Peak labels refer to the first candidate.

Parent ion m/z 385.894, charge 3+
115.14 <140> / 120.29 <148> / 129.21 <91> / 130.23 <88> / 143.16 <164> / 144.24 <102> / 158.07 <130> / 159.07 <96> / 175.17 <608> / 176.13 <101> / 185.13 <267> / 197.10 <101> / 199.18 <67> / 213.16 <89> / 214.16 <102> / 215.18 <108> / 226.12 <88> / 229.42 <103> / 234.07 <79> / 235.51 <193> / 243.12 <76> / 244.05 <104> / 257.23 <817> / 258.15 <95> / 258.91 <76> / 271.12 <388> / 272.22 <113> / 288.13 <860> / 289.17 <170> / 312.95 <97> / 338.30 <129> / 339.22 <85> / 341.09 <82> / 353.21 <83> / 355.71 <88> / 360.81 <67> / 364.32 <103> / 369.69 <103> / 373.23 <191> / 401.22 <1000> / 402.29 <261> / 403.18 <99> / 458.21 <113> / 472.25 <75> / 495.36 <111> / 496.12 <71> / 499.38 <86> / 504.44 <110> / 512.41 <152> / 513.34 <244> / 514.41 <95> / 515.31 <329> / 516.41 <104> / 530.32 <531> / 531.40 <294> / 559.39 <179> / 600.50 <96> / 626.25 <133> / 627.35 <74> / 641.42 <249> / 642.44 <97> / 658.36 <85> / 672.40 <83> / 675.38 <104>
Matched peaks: [(175.17, "y1 +R"), (530.32, "y4 +EII"), (658.36, "y5 +Q"), (626.25, "b5"), (373.23, "a3"), (271.12, "b2-NH3 or y2-NH3"), (288.13, "y2 or b2"), (401.22, "y3 or b3")]
Peptide: MRLPQEIIR - 99%
Calculated mass: 1154.6594 Da; Matched intensity: 33%; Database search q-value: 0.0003; Protein: Thymidine phosphorylase (deoA, A0AAX3W9F8); Residues the ladder does not order: M1-P4, E6-I8

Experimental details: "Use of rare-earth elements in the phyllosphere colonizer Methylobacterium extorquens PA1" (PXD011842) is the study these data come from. This one is from Methylorubrum extorquens PA1. Conditions of this sample: strain: PA1; material: bacterial cells. Digestion protease: trypsin. Fragment spectra were generated by HCD and measured on Orbitrap Fusion. Expect fragment mass errors of up to 0.5 m/z.